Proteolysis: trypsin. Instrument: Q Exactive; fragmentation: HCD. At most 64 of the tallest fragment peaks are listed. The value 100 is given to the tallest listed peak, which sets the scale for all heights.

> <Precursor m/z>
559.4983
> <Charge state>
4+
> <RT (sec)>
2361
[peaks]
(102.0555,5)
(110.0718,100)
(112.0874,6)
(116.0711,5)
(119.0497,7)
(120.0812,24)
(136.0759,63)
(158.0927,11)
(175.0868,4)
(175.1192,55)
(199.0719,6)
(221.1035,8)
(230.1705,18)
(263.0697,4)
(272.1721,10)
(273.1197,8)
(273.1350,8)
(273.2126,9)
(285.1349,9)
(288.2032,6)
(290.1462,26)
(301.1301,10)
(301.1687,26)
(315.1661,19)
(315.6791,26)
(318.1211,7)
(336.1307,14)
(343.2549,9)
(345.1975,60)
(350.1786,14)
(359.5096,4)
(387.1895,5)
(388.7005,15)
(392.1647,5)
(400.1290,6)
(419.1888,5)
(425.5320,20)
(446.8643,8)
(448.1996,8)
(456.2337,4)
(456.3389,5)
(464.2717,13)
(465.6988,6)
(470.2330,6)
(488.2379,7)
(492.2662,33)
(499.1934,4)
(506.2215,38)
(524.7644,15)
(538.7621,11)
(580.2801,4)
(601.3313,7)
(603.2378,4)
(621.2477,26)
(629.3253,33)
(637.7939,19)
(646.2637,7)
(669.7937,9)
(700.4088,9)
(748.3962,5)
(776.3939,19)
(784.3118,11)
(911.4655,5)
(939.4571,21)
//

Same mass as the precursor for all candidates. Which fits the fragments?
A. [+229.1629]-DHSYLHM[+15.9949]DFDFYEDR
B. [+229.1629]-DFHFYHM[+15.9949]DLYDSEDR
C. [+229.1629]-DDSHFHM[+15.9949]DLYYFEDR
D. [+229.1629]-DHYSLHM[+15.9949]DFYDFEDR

B ([+229.1629]-DFHFYHM[+15.9949]DLYDSEDR). Matching the b and y ions to the spectrum gives 4 for A, 18 for B, 4 for C and 4 for D.

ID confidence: high
Peak identities:
- y1, 175.1192
- y2, 290.1462
- y3, 419.1888
- y4, 506.2215
- y5, 621.2477
- y6, 784.3118
- b1, 345.1975
- b2, 492.2662
- b3, 629.3253
- b3 2+, 315.1661
- b4, 776.3939
- b4 2+, 388.7005
- b5, 939.4571
- b5 2+, 470.2330
- b6 2+, 538.7621
- b6 3+, 359.5096
- b8 2+, 669.7937
- b8 3+, 446.8643
- y1-NH3, 158.0927
- y2-NH3, 273.1197
- y5-H2O, 603.2378
- a2, 464.2717
- a3, 601.3313
- a4, 748.3962
- a5, 911.4655
- int M[+15.9949]D, 263.0697
- int YH-CO, 273.1350
- int FH, 285.1349
- int YH, 301.1301
- int HM[+15.9949]D, 400.1290
- int HFY, 448.1996
- immonium E, 102.0555
- immonium H, 110.0718
- immonium R-NH3, 112.0874
- immonium F, 120.0812
- immonium Y, 136.0759
- cleaved tag, 230.1705